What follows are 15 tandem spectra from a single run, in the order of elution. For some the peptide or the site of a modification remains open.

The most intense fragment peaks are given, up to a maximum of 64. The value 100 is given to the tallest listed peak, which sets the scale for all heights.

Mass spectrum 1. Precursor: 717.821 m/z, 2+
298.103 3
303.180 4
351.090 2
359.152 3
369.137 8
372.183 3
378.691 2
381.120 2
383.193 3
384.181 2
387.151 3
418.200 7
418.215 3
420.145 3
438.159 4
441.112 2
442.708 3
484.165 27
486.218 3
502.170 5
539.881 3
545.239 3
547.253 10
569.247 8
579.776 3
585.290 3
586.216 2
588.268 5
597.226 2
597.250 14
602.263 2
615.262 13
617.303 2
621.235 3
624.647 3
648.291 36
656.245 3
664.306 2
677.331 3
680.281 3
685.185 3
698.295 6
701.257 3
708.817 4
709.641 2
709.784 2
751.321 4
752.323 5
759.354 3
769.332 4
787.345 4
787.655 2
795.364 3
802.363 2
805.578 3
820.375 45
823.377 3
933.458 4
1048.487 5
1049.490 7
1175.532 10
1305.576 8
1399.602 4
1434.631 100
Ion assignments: none
Potential peptides: unidentified

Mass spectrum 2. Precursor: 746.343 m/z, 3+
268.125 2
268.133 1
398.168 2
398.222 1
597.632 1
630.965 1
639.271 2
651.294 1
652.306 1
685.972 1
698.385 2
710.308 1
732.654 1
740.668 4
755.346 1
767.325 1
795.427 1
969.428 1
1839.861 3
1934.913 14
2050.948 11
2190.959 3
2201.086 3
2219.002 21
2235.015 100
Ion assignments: none
Potential peptides: not identified

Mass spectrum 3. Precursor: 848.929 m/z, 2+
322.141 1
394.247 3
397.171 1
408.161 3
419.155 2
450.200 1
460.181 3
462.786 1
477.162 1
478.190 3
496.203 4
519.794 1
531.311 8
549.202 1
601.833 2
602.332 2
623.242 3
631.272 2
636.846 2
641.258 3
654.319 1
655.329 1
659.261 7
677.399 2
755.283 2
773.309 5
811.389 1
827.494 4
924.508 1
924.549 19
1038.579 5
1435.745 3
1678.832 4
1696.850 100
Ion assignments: none
Potential peptides: no confident match

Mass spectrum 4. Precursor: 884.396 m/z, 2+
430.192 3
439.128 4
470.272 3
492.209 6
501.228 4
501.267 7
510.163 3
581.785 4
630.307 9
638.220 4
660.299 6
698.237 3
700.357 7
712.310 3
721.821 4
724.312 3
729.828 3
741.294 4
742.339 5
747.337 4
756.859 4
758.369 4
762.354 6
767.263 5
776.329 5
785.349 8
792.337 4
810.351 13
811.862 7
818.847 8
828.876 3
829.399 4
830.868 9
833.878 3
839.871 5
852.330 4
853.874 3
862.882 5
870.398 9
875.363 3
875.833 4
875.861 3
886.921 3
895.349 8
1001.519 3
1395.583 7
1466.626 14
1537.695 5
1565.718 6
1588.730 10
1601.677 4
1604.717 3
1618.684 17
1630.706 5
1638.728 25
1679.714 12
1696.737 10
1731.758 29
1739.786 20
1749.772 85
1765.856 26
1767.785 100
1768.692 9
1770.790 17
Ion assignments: none
Potential peptides: unknown

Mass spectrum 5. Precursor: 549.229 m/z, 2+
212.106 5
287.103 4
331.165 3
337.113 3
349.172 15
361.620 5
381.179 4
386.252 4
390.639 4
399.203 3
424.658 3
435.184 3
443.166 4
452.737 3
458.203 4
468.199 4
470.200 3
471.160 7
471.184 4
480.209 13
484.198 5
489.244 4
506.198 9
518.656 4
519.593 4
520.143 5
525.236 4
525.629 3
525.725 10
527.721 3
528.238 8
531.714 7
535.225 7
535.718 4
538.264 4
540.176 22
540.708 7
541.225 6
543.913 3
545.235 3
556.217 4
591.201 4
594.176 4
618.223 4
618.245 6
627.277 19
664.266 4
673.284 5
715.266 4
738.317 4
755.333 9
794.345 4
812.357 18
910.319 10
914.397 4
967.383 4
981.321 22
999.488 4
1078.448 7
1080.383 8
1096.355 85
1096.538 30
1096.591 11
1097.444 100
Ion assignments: none
Potential peptides: not identified

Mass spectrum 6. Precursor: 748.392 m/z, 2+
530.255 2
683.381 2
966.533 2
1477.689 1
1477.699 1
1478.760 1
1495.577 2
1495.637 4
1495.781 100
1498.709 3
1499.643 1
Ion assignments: y8+ = 966.533, b5+ = 530.255, precursor+ = 1495.781
Potential peptides:
1) SGKEQDIILSMFK (60%)

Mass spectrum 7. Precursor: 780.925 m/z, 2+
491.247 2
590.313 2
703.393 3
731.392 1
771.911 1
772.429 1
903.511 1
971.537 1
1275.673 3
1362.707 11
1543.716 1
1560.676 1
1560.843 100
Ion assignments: y11+ = 1275.673, y12+ = 1362.707, y13++ = 731.392, precursor-H2O++ = 771.911, precursor+ = 1560.843
Potential peptides:
1) VVSLKNGVIQTDC[Carbamidomethyl]K (60%)

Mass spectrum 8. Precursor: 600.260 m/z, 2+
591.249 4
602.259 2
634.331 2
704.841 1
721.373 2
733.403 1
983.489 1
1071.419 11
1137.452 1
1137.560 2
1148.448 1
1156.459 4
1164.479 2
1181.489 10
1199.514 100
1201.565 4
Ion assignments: none
Potential peptides: unidentified

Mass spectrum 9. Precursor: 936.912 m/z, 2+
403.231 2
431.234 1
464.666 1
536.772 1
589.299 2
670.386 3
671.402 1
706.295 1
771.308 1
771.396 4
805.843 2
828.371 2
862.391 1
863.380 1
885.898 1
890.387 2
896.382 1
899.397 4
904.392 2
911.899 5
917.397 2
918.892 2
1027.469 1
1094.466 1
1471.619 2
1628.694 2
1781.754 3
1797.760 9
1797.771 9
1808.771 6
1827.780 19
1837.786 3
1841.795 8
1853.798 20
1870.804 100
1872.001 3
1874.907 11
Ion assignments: y3+ = 403.231, y4+ = 589.299, y7-NH3+ = 890.387
Potential peptides:
1) VC[Carbamidomethyl]HHGEFVTGC[Carbamidomethyl]WDIR (60%)

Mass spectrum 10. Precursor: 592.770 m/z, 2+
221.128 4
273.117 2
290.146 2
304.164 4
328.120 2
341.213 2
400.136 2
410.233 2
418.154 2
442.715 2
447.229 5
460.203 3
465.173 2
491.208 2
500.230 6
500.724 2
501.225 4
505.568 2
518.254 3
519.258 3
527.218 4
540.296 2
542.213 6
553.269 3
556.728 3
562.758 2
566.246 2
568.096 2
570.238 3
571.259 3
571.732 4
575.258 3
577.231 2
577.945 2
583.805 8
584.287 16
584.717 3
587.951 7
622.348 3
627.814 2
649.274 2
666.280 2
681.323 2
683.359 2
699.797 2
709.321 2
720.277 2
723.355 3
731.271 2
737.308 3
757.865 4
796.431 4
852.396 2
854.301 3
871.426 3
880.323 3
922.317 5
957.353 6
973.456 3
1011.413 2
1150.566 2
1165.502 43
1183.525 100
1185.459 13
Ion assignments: none
Potential peptides: none found

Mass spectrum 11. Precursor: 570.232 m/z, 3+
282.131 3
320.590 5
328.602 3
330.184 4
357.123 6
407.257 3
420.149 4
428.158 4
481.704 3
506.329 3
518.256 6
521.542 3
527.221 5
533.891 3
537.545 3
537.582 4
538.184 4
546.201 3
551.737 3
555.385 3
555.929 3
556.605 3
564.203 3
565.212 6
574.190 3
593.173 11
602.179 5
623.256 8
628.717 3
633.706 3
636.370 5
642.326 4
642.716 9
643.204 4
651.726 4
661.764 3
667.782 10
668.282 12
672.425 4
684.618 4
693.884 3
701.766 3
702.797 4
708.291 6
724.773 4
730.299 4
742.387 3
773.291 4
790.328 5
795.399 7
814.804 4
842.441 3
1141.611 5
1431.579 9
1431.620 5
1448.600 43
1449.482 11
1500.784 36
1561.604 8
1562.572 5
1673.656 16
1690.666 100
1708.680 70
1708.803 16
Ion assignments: none
Potential peptides: no reliable match

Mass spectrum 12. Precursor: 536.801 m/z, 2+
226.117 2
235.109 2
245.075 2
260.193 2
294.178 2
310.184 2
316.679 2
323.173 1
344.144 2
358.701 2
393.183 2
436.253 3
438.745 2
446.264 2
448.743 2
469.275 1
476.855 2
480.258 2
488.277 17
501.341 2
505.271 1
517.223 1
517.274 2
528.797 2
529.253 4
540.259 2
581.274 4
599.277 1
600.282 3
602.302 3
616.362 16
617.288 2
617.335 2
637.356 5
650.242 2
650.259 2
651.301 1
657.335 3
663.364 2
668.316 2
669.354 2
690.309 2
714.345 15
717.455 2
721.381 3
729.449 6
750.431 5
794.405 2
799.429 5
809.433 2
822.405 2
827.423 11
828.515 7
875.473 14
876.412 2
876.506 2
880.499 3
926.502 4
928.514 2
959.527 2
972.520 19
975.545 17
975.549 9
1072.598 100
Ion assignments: y2+ = 260.193, y4+ = 501.341, y5+ = 616.362, y6+ = 729.449, y7+ = 828.515, b2+ = 245.075, b3+ = 344.144, y8-NH3+ = 926.502
Potential peptides:
1) EDVLDQIIK (60%)

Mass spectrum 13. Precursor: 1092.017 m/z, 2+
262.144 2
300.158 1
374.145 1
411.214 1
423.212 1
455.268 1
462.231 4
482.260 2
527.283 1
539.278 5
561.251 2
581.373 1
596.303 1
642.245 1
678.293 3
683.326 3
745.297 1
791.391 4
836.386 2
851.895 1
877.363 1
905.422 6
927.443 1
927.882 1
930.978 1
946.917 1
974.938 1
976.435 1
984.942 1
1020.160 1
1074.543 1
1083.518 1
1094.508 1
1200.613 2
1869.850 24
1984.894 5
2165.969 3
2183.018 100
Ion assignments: none
Potential peptides: not identified

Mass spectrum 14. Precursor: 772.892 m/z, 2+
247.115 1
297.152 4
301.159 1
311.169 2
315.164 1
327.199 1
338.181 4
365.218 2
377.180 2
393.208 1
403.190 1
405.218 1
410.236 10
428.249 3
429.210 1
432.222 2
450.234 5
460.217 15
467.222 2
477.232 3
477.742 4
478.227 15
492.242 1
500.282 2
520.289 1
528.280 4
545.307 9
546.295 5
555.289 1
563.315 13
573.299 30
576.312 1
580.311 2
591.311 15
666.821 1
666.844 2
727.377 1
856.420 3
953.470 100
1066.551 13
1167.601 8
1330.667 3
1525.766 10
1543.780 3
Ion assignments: none
Potential peptides: not identified
Part of the spectrum fits: GGVYTIPEFLEYR/2 at m/z 772.39, with y2+ = 338.181, b4+ = 377.180, y3+ = 467.222, b5+ = 478.227, y4+ = 580.311, b6+ = 591.311, y5+ = 727.377, y6+ = 856.420, y7+ = 953.470, y8+ = 1066.551, y9+ = 1167.601, y10+ = 1330.667

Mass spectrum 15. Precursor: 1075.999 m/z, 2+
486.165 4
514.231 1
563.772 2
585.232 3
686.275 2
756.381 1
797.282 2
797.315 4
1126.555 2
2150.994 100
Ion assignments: none
Potential peptides: no reliable match

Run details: The sample material stems from Akkermansia muciniphila ATCC BAA-835. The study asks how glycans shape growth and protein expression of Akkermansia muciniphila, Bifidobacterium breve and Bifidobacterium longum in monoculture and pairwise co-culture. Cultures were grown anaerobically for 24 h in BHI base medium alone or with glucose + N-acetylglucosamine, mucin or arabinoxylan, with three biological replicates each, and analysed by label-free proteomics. Conditions of this sample: strain: ATCC BAA-835; treatment: monoculture; medium: BHI base medium; material: cell pellet; time: 24 h. Proteolysis was carried out with trypsin. Source instrument: timsTOF Pro.